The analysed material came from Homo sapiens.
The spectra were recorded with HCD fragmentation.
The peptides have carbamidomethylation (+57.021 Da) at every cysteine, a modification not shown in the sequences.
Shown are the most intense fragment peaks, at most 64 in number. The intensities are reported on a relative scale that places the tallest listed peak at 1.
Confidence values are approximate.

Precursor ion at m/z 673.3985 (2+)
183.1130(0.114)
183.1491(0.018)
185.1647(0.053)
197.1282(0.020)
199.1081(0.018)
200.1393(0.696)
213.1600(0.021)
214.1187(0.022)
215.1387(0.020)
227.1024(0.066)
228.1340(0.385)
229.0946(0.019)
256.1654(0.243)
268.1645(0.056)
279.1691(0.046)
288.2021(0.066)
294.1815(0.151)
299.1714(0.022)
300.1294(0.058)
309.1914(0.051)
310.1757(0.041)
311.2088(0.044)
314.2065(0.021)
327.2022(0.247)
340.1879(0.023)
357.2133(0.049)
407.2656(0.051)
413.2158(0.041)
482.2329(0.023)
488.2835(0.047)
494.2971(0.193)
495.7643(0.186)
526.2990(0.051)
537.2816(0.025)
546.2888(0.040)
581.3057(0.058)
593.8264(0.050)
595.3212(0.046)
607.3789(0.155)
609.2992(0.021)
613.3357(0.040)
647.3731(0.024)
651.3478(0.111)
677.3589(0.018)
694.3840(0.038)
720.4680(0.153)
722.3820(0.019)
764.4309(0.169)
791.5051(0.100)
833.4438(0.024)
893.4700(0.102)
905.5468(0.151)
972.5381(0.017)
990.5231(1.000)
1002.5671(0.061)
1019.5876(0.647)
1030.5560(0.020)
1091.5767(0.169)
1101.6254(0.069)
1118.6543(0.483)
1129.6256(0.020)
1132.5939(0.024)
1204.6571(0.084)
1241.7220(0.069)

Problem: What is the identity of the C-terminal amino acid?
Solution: Lysine (K)

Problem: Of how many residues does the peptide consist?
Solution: Residue count: 12.

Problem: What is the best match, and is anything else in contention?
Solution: NLVNNALLSIFK - 0.99

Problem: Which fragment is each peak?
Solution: 200.14: a2 | 1019.59: y9 | 1118.65: y10 | 228.13: b2 | 327.20: b3 | 494.30: y4 | 607.38: y5 | 720.47: y6 | 905.55: y8 | 294.18: y2 | 791.51: y7 | 1101.63: y10-17 | 1002.57: y9-17 | 300.13: internal NNA | 185.16: internal LV-28 | 407.27: y3 | 309.19: b3-18 | 413.22: internal NNAL | 310.18: b3-17 | 537.28: b5-18 | 299.17: internal NAL | 214.12: internal VN | 213.16: internal LV | 314.21: internal LLS | 609.30: b6-17 | 229.09: internal NN | 722.38: b7-17

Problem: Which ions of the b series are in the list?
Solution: b2 and b3.

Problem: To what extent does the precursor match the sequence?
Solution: From the calculated m/z, 673.3955, an error of +4.4 ppm follows.

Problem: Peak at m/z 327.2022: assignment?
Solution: m/z 327.2022: b3, the first 3 residues (NLV), charge 1+.

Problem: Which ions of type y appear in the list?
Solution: y2, y3, y4, y5, y6, y7, y8, y9 and y10.